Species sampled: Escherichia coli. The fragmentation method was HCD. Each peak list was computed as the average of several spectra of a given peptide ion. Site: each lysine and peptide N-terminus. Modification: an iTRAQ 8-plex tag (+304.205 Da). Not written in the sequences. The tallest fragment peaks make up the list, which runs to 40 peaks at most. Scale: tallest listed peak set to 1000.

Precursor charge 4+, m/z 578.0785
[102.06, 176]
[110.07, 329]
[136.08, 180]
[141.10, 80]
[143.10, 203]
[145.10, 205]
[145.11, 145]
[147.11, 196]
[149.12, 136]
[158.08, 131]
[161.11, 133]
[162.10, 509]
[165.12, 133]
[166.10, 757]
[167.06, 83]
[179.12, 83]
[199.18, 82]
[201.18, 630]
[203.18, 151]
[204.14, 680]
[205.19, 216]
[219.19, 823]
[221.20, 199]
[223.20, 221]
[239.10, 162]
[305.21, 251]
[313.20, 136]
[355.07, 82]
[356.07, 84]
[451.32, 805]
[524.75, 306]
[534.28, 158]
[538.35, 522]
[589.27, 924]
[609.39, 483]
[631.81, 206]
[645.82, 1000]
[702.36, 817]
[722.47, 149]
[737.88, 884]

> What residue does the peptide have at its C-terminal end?
The residue is lysine (K).

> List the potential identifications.
NDGRDADELLAILASK (confident)

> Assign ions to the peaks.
[(102.06, "imm(E)"), (305.21, "tag ion"), (451.32, "y1"), (524.75, "b7++"), (534.28, "b2"), (538.35, "y2"), (589.27, "b8++"), (609.39, "y3"), (645.82, "b9++"), (702.36, "b10++"), (722.47, "y4"), (737.88, "b11++")]

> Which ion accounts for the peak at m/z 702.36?
The ion b10++ accounts for m/z 702.36: the first 10 residues (NDGRDADELL), charge 2+.

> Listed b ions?
b2, b7, b8, b9, b10 and b11.